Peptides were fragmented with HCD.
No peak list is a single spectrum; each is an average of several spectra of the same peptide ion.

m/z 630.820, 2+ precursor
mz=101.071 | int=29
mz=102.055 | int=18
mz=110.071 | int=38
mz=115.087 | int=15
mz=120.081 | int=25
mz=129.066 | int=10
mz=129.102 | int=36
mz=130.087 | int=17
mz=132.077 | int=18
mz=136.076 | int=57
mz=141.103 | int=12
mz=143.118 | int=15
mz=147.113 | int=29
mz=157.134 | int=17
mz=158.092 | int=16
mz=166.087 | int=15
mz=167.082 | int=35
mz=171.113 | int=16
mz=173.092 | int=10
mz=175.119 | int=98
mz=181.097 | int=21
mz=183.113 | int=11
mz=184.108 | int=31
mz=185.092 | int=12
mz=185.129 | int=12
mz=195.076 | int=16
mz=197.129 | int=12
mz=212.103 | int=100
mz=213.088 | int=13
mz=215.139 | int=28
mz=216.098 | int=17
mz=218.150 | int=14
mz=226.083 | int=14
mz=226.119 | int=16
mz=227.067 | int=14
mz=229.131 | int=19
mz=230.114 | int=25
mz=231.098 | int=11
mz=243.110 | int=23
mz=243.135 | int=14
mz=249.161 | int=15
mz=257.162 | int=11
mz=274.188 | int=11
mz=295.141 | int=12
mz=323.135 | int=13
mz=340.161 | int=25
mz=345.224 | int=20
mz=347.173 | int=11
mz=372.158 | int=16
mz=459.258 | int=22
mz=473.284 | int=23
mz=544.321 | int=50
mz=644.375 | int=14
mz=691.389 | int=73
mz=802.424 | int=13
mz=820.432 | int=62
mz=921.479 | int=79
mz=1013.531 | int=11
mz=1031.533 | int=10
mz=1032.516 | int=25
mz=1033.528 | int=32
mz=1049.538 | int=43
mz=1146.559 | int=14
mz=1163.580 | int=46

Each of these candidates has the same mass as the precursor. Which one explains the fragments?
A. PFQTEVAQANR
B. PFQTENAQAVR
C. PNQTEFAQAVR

C, which is PNQTEFAQAVR.

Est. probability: 0.99
Matched peaks:
ion	m/z
b2	212.103
y1	175.119
y8	921.479
y6	691.389
y7	820.432
y5	544.321
y10	1163.580
y9	1049.538
y9-NH3 isotope	1033.528
a2	184.108
Imm-Q	101.071
Imm-F	120.081
y9-NH3	1032.516
int(QT)	230.114
b3	340.161
y4	473.284
int(NQ)	243.110
y3	345.224
Imm-E	102.055
b2-NH3	195.076
int(AV)	171.113
y1-NH3	158.092
int(AV-CO)	143.118
y10-NH3	1146.559
b3-NH3	323.135
int(TE-H2O)	213.088
y7-H2O	802.424
int(TE)	231.098
int(FAQ)	347.173
y2-NH3	257.162
y2	274.188
y9-H2O	1031.533